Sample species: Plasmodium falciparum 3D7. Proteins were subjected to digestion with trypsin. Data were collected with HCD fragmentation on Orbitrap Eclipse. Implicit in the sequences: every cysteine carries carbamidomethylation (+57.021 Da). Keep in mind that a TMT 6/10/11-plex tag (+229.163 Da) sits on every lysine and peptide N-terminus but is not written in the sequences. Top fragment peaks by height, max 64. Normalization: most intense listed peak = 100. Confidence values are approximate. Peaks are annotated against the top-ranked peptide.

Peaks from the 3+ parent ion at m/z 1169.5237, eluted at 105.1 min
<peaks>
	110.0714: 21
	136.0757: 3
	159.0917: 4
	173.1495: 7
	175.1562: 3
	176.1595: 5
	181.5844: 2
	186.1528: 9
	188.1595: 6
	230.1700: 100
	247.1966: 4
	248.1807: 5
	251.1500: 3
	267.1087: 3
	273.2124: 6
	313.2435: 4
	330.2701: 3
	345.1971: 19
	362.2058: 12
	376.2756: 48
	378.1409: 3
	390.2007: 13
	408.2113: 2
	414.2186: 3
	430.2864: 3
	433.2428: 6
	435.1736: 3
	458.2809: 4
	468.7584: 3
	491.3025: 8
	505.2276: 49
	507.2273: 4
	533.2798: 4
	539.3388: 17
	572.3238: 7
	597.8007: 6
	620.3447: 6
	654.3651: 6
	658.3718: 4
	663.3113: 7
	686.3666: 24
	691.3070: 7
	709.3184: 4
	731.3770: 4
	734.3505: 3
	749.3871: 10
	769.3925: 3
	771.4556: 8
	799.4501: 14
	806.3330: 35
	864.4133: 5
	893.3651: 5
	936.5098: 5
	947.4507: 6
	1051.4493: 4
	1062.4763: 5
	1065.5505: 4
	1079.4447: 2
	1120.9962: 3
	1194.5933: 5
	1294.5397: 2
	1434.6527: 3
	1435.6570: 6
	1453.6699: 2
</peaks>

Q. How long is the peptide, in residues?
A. It has 24 residues.

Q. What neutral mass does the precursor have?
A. 3505.549 Da, from (m/z − 1.00728) × 3.

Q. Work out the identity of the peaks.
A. 376.2756: y1 +K, 539.3388: y2 +Y, 654.3651: y3 +D, 769.3925: y4 +D, 345.1971: b1 +D, 458.2809: b2 +I, 572.3238: b3 +N, 686.3666: b4 +N, 799.4501: b5 +I, 936.5098: b6 +H, 468.7584: b6^2, 1065.5505: b7 +E, 533.2798: b7^2, 1194.5933: b8 +E, 597.8007: b8^2, 1051.4493: y15-H3PO4^2, 430.2864: a2, 658.3718: a4, 771.4556: a5, 110.0714: imm(H), 136.0757: imm(Y), 230.1700: intact tag

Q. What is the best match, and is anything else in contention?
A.
1. DINNIHEEIHS(ph)NNVES(ph)FENLDDYK	secure

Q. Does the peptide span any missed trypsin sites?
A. Missed sites: 0.